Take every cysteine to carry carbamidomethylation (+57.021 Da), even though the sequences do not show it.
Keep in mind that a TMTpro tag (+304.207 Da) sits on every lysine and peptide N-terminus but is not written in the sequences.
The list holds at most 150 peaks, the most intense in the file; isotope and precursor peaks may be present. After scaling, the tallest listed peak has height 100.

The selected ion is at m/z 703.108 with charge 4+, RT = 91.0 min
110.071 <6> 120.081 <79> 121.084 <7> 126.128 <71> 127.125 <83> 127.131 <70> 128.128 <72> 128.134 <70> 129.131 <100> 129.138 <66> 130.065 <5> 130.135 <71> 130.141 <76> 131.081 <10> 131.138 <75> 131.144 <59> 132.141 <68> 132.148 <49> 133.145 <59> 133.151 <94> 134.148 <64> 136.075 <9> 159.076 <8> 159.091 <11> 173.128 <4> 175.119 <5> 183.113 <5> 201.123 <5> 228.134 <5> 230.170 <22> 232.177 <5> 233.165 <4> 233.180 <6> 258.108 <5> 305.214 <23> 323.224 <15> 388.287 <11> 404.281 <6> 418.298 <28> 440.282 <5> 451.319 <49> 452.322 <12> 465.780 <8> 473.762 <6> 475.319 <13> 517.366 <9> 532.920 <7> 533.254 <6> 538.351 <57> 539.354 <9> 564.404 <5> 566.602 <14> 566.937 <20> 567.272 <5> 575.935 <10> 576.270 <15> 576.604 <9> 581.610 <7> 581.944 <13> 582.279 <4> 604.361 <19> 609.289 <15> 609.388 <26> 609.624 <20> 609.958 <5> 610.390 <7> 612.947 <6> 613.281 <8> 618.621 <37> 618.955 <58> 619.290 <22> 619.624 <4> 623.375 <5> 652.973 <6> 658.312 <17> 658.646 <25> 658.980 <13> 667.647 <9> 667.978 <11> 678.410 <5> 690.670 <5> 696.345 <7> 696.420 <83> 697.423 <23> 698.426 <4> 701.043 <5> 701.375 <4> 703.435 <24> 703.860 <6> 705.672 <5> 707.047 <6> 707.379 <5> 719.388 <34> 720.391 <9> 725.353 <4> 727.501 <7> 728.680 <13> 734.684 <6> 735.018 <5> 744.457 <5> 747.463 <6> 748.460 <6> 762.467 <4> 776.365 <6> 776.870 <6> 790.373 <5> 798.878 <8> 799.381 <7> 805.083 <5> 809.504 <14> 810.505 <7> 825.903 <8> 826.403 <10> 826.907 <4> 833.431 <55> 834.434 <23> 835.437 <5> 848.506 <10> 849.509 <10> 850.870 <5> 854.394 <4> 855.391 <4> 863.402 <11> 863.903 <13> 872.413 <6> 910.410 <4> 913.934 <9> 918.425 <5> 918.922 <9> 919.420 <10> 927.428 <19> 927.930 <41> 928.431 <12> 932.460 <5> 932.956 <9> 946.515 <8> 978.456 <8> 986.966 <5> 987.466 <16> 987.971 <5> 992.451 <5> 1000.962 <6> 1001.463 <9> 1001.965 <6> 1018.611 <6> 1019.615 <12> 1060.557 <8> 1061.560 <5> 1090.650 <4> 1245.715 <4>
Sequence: LGEDNINVVEGNEQFISASK, carrying a calcium ion in place of two protons (+37.947 Da) at an undetermined site (90%)
Protein's organism: Bos taurus
Fragment annotation: imm F = 120.081, imm F M+1 = 121.084, reporter = 126.128, reporter = 127.125, reporter = 127.131, reporter = 128.128, reporter = 128.134, reporter = 129.131, reporter = 129.138, reporter = 130.135, reporter = 130.141, reporter = 131.138, reporter = 131.144, reporter = 132.141, reporter = 132.148, reporter = 133.145, reporter = 133.151, reporter = 134.148, whole tag = 305.214, b1 = 418.298, y1 = 451.319, y1 M+1 = 452.322, b2 = 475.319, y2 = 538.351, y2 M+1 = 539.354, b3 = 604.361, y3 = 609.388, y3 M+1 = 610.390, y4-H2O = 678.410, y4 = 696.420, y4 M+1 = 697.423, y4 M+2 = 698.426, b4 = 719.388, b4 M+1 = 720.391, y11²⁺ = 776.365, y11²⁺ M+1 = 776.870, y5 = 809.504, y5 M+1 = 810.505, y12²⁺ = 825.903, y12²⁺ M+1 = 826.403, y12²⁺ M+2 = 826.907, b5 = 833.431, b5 M+1 = 834.434, b5 M+2 = 835.437, y14²⁺ = 932.460, y14²⁺ M+1 = 932.956, b6 = 946.515, b7 = 1060.557, b7 M+1 = 1061.560

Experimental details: The analysed material came from Homo sapiens. The digestion used trypsin. Peptides were fragmented with HCD and the spectra were recorded on Orbitrap Exploris 480.